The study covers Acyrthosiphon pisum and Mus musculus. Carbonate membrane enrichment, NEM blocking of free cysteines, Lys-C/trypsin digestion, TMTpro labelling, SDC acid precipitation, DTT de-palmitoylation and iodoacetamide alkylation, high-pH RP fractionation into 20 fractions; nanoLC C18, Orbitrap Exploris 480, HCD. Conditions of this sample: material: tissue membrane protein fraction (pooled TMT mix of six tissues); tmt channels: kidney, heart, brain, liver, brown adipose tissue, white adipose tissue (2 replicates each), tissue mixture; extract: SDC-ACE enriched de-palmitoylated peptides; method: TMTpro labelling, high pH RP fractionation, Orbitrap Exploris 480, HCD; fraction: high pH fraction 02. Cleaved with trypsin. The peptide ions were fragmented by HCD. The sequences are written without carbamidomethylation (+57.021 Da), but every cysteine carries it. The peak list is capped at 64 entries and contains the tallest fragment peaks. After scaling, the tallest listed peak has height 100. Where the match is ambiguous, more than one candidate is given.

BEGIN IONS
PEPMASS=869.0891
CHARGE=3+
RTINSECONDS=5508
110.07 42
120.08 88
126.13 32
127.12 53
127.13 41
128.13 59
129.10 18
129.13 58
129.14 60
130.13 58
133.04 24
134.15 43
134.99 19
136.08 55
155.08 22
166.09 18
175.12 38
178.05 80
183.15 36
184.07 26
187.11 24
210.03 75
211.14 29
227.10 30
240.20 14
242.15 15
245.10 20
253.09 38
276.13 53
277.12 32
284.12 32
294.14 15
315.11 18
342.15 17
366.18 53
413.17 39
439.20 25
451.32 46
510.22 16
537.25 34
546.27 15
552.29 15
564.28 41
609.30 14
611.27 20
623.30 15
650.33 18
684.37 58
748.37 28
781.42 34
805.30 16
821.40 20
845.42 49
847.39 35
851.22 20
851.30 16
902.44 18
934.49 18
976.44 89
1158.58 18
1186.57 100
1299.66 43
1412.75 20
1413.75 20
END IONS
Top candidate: DHLPTPGEEPLILMCGPPPM(+15.99)IQF (prob. 70%); DHLPTPGEEPLILMCGPP(+15.99)PMIQF (prob. 10%); DHLPTPGEEPLILMCGPPP(+15.99)MIQF (prob. 10%)
The fragments leave the site open.
Protein: NADH-cytochrome b5 reductase 3 (Cyb5r3, Q9DCN2); Protein positions: 260-282; Protein's organism: Mus musculus
Identified fragments for the first candidate: 1186.57 = b(11), 976.44 = b(9), 120.08 = immonium F, 684.37 = y(6)-CH4SO, 366.18 = b(3), 276.13 = y(2)-H2O, 845.42 = y(7), 1299.66 = b(12), 110.07 = immonium H, 564.28 = b(5), 413.17 = internal PGEE, 253.09 = b(2), 847.39 = b(8), 781.42 = y(7)-CH4SO, 537.25 = b(10)(2+), 277.12 = y(2)-NH3, 284.12 = internal PGE, 748.37 = y(6), 439.20 = internal PPPM(+15.99), 133.04 = immonium C(cam), 611.27 = internal PTPGEE, 1413.75 = b(13) iso1, 1412.75 = b(13), 166.09 = y(1), 315.11 = internal CGP, 650.33 = b(12)(2+), 1158.58 = a(11), 902.44 = y(8), 342.15 = internal PPM(+15.99), 510.22 = internal PGEEP, 623.30 = internal PGEEPL, 546.27 = b(5)-H2O, 552.29 = internal PPPM(+15.99)I, 294.14 = y(2)